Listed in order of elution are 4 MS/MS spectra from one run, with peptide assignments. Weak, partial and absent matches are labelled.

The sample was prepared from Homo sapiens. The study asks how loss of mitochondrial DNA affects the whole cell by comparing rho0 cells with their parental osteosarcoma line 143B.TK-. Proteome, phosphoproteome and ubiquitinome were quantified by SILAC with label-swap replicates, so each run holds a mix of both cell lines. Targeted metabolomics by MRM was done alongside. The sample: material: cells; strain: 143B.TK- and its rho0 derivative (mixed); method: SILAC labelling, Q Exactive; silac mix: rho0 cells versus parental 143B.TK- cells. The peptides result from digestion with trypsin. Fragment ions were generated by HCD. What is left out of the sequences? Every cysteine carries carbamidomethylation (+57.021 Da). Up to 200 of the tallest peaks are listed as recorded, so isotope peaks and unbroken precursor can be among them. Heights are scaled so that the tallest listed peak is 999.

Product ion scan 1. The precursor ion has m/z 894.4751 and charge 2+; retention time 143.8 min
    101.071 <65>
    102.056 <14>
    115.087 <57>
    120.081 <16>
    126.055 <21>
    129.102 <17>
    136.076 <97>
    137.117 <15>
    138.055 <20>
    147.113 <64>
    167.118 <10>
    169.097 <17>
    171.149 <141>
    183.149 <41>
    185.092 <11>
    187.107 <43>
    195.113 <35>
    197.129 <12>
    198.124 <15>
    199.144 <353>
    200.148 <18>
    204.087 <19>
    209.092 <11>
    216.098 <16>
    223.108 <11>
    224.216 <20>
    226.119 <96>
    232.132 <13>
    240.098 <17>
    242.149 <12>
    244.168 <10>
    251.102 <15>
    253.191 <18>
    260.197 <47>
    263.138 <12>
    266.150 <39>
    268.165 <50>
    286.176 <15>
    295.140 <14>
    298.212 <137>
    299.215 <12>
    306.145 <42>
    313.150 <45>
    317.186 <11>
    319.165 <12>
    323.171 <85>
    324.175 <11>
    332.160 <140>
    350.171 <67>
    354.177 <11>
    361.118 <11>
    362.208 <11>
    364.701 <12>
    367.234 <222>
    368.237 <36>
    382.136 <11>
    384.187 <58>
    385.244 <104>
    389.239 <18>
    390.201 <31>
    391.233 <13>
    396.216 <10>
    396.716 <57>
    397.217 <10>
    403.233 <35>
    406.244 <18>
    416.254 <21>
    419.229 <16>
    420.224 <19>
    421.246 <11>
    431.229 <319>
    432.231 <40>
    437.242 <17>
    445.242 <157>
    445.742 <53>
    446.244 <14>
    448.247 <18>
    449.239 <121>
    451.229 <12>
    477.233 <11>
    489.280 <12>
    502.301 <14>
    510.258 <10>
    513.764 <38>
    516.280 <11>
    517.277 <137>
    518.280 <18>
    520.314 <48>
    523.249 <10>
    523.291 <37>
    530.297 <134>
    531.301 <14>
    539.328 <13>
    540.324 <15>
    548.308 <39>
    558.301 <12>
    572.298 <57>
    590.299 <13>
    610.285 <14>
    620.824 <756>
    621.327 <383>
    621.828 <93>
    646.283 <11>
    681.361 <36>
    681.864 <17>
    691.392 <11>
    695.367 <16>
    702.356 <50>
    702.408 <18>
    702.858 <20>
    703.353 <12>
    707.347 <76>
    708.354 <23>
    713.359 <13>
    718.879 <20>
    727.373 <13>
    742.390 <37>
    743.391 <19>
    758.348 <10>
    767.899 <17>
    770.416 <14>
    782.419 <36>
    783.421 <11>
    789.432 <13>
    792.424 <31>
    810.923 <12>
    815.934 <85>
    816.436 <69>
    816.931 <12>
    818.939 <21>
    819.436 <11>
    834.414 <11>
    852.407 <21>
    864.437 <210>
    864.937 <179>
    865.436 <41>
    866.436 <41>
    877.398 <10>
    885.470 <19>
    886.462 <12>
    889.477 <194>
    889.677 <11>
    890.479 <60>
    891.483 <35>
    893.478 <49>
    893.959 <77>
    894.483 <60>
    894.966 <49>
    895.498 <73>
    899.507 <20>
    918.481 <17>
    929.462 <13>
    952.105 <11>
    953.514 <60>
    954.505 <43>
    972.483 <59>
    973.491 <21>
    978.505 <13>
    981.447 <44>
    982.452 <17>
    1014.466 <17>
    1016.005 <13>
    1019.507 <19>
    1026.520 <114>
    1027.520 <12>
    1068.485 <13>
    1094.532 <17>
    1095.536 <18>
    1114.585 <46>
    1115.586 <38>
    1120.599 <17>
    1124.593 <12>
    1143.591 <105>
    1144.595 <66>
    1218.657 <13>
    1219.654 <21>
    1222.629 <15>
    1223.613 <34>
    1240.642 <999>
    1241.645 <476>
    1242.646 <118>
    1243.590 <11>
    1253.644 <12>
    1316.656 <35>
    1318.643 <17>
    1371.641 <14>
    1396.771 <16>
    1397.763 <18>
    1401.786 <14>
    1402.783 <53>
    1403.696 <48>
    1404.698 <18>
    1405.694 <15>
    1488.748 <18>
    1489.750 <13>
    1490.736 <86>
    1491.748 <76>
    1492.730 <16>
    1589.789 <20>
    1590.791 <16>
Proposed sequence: VVVSYPPQSEAEIELK
Confidence: uncertain, 50%
Alternative assignments: VVVSYPPQSEAELELK - uncertain, 50%
Mass alone cannot separate the I and L versions.
Neutral mass: 1786.936 Da
Assigned peaks (best match):
mz,ion
101.07,imm(Q)
102.06,imm(E)
129.10,y1-H2O
136.08,imm(Y)
147.11,y1
167.12,internal-PP-CO
169.10,internal-VS-H2O
171.15,a2
187.11,internal-VS
195.11,internal-PP
198.12,internal-PQ-CO
199.14,b2
200.15,b2 isotope
216.10,internal-QS
223.11,internal-SY-CO
226.12,internal-PQ
251.10,internal-SY
260.20,y2
268.17,internal-VVS-H2O
286.18,internal-VVS
295.14,internal-PQS-H2O
298.21,b3
299.22,b3 isotope
313.15,internal-PQS
323.17,internal-PPQ
324.18,internal-PPQ isotope
332.16,internal-VSY-H2O
350.17,internal-VSY
367.23,b4-H2O
368.24,b4-H2O isotope
385.24,b4
389.24,y3
449.24,internal-VVSY
451.23,y8-NH3++
520.31,a5
530.30,b5-H2O
531.30,b5-H2O isotope
548.31,b5
572.30,y10++
610.29,internal-PPQSEA
620.82,y11++
621.33,y11++ isotope
621.83,y11++ 2nd isotope
702.36,y12++
702.41,y6
702.86,y12++ isotope
885.47,precursor-H2O++
918.48,y8
1143.59,y10
1144.60,y10 isotope
1222.63,y11-H2O
1223.61,y11-NH3
1240.64,y11
1241.65,y11 isotope
1242.65,y11 2nd isotope
1403.70,y12
1404.70,y12 isotope
1405.69,y12 2nd isotope
1490.74,y13
1491.75,y13 isotope

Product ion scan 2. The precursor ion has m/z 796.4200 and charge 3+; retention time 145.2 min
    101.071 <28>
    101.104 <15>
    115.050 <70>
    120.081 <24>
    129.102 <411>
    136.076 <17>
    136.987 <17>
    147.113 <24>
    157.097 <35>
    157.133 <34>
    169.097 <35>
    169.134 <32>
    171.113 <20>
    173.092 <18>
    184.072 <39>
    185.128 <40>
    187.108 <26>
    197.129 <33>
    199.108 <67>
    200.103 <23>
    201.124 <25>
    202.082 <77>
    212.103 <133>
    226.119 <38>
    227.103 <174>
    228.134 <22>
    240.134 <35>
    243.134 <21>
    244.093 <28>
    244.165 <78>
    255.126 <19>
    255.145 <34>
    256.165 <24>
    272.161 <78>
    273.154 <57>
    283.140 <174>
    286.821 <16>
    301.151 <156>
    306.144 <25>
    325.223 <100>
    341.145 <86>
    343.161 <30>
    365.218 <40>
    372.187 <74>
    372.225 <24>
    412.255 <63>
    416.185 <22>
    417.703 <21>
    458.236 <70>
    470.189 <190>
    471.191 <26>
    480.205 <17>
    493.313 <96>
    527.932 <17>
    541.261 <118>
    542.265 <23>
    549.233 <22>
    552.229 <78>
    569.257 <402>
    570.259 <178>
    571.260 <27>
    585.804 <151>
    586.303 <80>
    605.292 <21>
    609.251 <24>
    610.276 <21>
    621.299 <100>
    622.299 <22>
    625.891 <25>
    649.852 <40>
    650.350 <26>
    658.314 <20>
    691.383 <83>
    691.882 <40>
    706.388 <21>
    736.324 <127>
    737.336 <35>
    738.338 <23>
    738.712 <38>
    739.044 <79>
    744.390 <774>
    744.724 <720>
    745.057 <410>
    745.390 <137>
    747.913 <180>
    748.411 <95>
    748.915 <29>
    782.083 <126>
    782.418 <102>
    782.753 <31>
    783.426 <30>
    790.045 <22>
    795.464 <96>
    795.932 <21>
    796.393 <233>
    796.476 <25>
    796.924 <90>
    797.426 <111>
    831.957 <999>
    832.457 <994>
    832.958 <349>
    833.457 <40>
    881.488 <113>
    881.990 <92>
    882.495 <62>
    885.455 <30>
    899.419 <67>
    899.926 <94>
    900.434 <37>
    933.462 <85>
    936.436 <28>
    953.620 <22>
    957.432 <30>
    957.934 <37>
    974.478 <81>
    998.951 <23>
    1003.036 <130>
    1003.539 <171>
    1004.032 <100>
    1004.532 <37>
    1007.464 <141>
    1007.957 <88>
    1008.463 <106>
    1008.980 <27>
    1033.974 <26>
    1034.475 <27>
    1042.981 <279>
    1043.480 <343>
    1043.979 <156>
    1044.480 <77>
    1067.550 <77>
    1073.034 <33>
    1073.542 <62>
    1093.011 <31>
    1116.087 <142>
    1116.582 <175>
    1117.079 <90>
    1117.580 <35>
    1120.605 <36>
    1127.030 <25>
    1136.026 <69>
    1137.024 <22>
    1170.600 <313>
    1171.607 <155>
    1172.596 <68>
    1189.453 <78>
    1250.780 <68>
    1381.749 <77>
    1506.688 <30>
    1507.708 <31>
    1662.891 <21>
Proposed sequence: (+43.01)-IPENEVPAPVKPVTDSTSAPAPK
Confidence: secure, 99%
Mods: carbamylation on the N-terminus | Share of listed intensity explained: 60% | Neutral mass: 2386.238 Da
Assigned peaks:
mz,ion
129.10,a1
147.11,y1
157.10,b1
240.13,internal-APA
244.17,y2
325.22,internal-PVK
341.15,internal-PEN
343.16,internal-NEV
365.22,internal-VPAP
412.26,y4
470.19,internal-PENE
471.19,internal-PENE isotope
480.21,b4-NH3
493.31,internal-PAPVK
569.26,internal-PENEV
570.26,internal-PENEV isotope
571.26,internal-PENEV 2nd isotope
585.80,y12++
586.30,y12++ isotope
609.25,b5-NH3
649.85,y13++
650.35,y13++ isotope
744.39,y22+++
744.72,y22+++ isotope
745.06,y22+++ 2nd isotope
745.39,y22+++ 3rd isotope
747.91,y15++
748.41,y15++ isotope
748.92,y15++ 2nd isotope
831.96,y17++
832.46,y17++ isotope
832.96,y17++ 2nd isotope
833.46,y17++ 3rd isotope
881.49,y18++
881.99,y18++ isotope
882.50,y18++ 2nd isotope
974.48,y10
1003.04,y20++
1003.54,y20++ isotope
1004.03,y20++ 2nd isotope
1004.53,y20++ 3rd isotope
1067.55,y21++
1073.54,y11
1116.09,y22++
1116.58,y22++ isotope
1117.08,y22++ 2nd isotope
1117.58,y22++ 3rd isotope
1170.60,y12
1171.61,y12 isotope
1662.89,y17

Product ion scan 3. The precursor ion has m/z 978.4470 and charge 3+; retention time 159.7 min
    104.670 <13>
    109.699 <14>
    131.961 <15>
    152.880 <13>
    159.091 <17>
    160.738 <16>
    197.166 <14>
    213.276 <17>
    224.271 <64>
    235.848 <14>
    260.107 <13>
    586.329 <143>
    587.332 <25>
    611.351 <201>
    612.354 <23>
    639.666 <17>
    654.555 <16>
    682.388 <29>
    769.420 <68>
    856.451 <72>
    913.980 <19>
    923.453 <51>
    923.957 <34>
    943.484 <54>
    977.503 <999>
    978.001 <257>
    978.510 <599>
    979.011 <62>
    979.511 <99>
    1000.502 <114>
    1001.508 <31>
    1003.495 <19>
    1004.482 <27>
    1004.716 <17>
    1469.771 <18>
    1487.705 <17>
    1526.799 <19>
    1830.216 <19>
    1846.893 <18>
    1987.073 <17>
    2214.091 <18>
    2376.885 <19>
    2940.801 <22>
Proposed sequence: DNFGSSSFSSAPYVSNDGLGSSSAPPLER as its M+1 isotope
Confidence: probable, 90%
Mods: none | Share of listed intensity explained: 20% | Neutral mass: 2932.319 Da (M+1 peak)
Assigned peaks:
mz,ion
611.35,y5
612.35,y5 isotope
682.39,y6
769.42,y7
856.45,y8
923.45,y18++
923.96,y18++ isotope
943.48,y9
1000.50,y10
1001.51,y10 isotope

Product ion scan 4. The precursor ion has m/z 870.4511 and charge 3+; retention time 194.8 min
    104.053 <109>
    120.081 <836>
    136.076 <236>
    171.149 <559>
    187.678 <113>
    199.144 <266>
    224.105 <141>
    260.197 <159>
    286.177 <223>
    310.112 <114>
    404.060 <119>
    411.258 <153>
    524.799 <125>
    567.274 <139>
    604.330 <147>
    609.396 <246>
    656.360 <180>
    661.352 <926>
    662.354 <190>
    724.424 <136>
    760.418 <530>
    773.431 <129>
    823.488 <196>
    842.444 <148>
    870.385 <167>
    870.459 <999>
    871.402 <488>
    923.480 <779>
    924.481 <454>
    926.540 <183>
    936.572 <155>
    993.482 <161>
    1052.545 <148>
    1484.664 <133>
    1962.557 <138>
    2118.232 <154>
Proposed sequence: VVSPIIDVINMDNFQYVGASADLK as its M+1 isotope
Confidence: probable, 90%
Mods: none | Share of listed intensity explained: 63% | Neutral mass: 2608.331 Da (M+1 peak)
Assigned peaks:
mz,ion
104.05,imm(M)
120.08,imm(F)
136.08,imm(Y)
171.15,a2
199.14,b2
260.20,y2
286.18,b3
411.26,internal-SPII
604.33,y6
609.40,b6
661.35,y7
662.35,y7 isotope
724.42,b7
760.42,y8
823.49,b8
923.48,y9
924.48,y9 isotope
936.57,b9